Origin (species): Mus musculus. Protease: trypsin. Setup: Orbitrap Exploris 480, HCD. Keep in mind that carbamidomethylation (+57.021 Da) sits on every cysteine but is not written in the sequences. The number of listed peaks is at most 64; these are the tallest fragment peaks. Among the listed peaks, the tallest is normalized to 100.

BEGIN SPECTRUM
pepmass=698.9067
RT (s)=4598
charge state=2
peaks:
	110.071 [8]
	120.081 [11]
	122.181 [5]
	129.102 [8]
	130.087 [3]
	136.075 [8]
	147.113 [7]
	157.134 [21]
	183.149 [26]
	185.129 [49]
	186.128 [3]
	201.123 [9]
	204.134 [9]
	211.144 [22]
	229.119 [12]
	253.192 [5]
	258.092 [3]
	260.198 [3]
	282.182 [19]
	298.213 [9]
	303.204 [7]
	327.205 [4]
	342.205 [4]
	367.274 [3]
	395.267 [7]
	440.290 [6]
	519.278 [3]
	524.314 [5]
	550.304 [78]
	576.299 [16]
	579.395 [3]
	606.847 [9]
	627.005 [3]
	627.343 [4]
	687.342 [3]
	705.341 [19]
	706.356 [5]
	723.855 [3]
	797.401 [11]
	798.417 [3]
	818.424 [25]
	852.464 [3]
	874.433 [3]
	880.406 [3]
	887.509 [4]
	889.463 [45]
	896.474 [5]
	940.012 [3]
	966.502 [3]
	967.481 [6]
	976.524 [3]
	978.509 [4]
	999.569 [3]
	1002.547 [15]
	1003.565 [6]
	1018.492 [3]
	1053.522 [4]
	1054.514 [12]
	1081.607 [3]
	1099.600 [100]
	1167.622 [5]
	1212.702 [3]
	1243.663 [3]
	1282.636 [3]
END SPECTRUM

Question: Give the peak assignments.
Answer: y1-H2O (129.10) | y1-NH3 (130.09) | y1 (147.11) | a2 (157.13) | internal IP-CO (183.15) | b2 (185.13) | y2 (204.13) | internal IP (211.14) | internal PLA (282.18) | b3 (298.21) | y3 (303.20) | b4 (395.27) | y5 (519.28) | y11++ (550.30) | y6 (576.30) | y12++ (606.85) | y7 (705.34) | y8 (818.42) | y9 (889.46) | y10 (1002.55) | y11 (1099.60)

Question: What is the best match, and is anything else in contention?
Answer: ALIPLALEGTDVGK
Confidence in the match: 0.99
Close rivals: nothing close

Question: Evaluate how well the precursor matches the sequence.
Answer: From the calculated m/z, 698.9059, an error of +1.1 ppm follows.

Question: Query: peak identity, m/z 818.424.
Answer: The peak at m/z 818.424 is y8: the last 8 residues (LEGTDVGK), charge 1+.